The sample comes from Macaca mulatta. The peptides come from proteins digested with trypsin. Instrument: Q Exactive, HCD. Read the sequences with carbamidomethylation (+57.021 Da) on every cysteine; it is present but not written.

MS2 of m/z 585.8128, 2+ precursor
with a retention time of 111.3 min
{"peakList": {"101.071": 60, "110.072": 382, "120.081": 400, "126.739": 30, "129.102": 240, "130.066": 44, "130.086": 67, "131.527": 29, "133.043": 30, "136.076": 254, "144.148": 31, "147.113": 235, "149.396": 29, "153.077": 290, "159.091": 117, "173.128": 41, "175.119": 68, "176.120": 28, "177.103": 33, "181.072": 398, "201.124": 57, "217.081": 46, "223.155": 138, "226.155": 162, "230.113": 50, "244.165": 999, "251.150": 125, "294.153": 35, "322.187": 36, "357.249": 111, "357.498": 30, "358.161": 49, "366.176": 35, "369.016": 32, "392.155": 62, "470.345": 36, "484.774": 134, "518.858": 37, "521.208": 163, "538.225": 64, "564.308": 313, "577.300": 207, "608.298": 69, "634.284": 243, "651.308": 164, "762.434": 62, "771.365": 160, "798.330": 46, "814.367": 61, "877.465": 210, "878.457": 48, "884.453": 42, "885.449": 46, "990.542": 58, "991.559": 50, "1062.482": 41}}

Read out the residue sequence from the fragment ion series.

In neutral form, the 2+ precursor at m/z 585.8128 has a mass of 1169.611 Da.

The y-ion series, read from the C-terminus, with a start of 19.018 (water plus a proton):
y1 147.113: +128.095 = K
y2 244.165: +97.052 = P
y3 357.249: +113.084 = L/I
y 762.434: +405.185 = residues left unassigned
y 877.465: +115.031 = D
y 990.542: +113.077 = L/I
Gap between the last y ion and the whole peptide (MH+): 180.08 = H with the terminal +43.01

b series, read from the N-terminus, beginning at a proton (1.007):
b1 181.072: +180.065 = H with the terminal +43.01
b2 294.153: +113.081 = L/I
b4 538.225: +244.072 = maybe D + E, or M(+15.99) + P; order not shown
b5 651.308: +113.083 = L/I
b6 814.367: +163.059 = Y
From: last b ion; to: whole peptide (MH+ - H2O); difference: 338.24 = residues left unassigned

b 538.225 plus y 762.434 differs from the neutral mass plus two protons by 129.03 = E

Matched peptide: [Carbamyl]-HIDELYLPK. Calculated mass: 1169.608 Da. Note that the steps do not separate L from I.

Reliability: probable
Ion assignments:
- 110.072: immonium H
- 129.102: y1-H2O
- 130.086: y1-NH3
- 136.076: immonium Y
- 147.113: y1
- 153.077: a1
- 181.072: b1
- 226.155: y2-H2O
- 244.165: y2
- 294.153: b2
- 357.249: y3
- 358.161: internal-IDE
- 538.225: b4
- 577.300: p-NH3^2+
- 651.308: b5
- 762.434: y6
- 814.367: b6
- 877.465: y7
- 990.542: y8